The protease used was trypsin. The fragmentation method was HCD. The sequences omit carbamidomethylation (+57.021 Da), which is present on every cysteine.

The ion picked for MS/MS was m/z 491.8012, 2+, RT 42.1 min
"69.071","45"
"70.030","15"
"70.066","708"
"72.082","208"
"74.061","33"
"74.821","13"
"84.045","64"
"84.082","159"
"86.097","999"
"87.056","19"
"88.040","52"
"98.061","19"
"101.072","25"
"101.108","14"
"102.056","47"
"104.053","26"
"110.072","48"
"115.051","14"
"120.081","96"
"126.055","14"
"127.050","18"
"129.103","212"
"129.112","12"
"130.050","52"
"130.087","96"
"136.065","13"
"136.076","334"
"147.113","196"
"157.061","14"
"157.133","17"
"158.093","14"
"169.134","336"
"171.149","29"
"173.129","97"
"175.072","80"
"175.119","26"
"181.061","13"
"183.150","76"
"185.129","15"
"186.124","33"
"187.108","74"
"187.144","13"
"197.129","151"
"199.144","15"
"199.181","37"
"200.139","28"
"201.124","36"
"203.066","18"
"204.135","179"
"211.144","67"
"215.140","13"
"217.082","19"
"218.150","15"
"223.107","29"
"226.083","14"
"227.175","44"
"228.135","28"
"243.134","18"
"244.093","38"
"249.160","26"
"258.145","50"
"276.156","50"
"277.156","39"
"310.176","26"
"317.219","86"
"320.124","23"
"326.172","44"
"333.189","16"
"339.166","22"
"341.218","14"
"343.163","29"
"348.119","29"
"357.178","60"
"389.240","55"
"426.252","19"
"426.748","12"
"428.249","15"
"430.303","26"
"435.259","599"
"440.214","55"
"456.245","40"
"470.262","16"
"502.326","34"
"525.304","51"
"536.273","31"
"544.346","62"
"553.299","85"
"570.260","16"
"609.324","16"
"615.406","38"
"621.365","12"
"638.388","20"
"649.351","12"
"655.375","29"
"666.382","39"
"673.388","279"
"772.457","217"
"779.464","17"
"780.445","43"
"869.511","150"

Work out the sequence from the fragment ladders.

Precursor neutral mass is 981.588 Da (m/z 491.8012, charge state 2+).

The y-ion series, read from the C-terminus, with a start of 19.018 (water plus a proton):
y1 147.113: +128.095 = K
y2 204.135: +57.022 = G
y3 317.219: +113.084 = L/I
y4 430.303: +113.084 = L/I
y5 544.346: +114.043 = N
y6 673.388: +129.042 = E
y7 772.457: +99.069 = V
y8 869.511: +97.054 = P
MH+ - last y ion: 113.08 = L/I

b ladder (N-terminus first), start = proton (1.007):
b2 211.144: +210.137 = a gap consistent with L/I + P
b? 553.299: +342.155 = unidentified residues
b? 666.382: +113.083 = L/I
b? 779.464: +113.082 = L/I
Gap from the last b ion to MH+ - H2O: 185.12 = a gap consistent with G + K

This spectrum was matched to IPVENLLGK, which has a computed mass of 981.586 Da. The ladders do not distinguish L from I.

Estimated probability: 0.99
Ions assigned:
- 70.07: P immonium
- 72.08: V immonium
- 84.05: E-H2O immonium
- 84.08: K-NH3 immonium
- 86.10: L/I immonium
- 87.06: N immonium
- 101.11: K immonium
- 102.06: E immonium
- 129.10: y1-H2O
- 130.09: y1-NH3
- 147.11: y1
- 169.13: internal PV-CO
- 183.15: a2
- 186.12: y2-H2O
- 187.11: y2-NH3
- 197.13: internal PV
- 199.18: internal LL-CO
- 200.14: internal NL-CO
- 204.14: y2
- 211.14: b2
- 226.08: internal EN-H2O
- 227.18: internal LL
- 228.14: internal NL
- 244.09: internal EN
- 317.22: y3
- 326.17: internal PVE
- 339.17: internal ENL-H2O
- 341.22: internal NLL
- 343.16: internal VEN
- 357.18: internal ENL
- 426.25: y8-H2O^2
- 426.75: y8-NH3^2
- 430.30: y4
- 435.26: y8^2
- 440.21: internal PVEN
- 456.25: internal VENL
- 470.26: internal ENLL
- 525.30: a5
- 536.27: b5-NH3
- 544.35: y5
- 553.30: b5
- 638.39: a6
- 649.35: b6-NH3
- 655.38: y6-H2O
- 666.38: b6
- 673.39: y6
- 772.46: y7
- 779.46: b7
- 869.51: y8